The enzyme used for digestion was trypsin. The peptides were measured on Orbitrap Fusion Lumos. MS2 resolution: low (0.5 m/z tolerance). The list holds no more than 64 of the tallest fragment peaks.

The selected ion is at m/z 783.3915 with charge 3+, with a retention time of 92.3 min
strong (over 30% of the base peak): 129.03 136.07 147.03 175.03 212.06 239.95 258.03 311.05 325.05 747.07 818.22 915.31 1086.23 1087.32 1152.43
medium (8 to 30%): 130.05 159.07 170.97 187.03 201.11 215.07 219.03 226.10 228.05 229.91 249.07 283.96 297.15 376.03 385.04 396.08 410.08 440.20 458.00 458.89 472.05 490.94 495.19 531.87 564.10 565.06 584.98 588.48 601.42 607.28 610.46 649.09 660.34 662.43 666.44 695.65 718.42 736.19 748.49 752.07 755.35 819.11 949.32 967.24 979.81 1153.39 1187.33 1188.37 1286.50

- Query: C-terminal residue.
  Arginine, R.

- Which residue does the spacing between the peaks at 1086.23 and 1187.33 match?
  The step is 101.10; threonine (T) has residue mass 101.05 and matches it.

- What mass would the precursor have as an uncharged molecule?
  Computed: 2347.153 Da. Method: (m/z − 1.00728) × 3.

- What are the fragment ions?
  175.03 = y1 +R | 747.07 = y6 | 818.22 = y7 +A | 1086.23 = y10 +GNP | 1187.33 = y11 +T | 1286.50 = y12 +V | 258.03 = b2 +EQ | 752.07 = b7 | 967.24 = b18(2+) | 239.95 = b2-H2O | 311.05 = b3-H2O | 229.91 = a2 | 660.34 = y5 or b12(2+) | 915.31 = y8 or b8 | 136.07 = Y immonium | 819.11 = y7 13C

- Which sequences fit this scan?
  EQAPNLVYM[Oxidation]VTGNPASDEIKR
Match confidence: 99%

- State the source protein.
  von Willebrand factor (VWF, P04275), residues 1598 to 1618.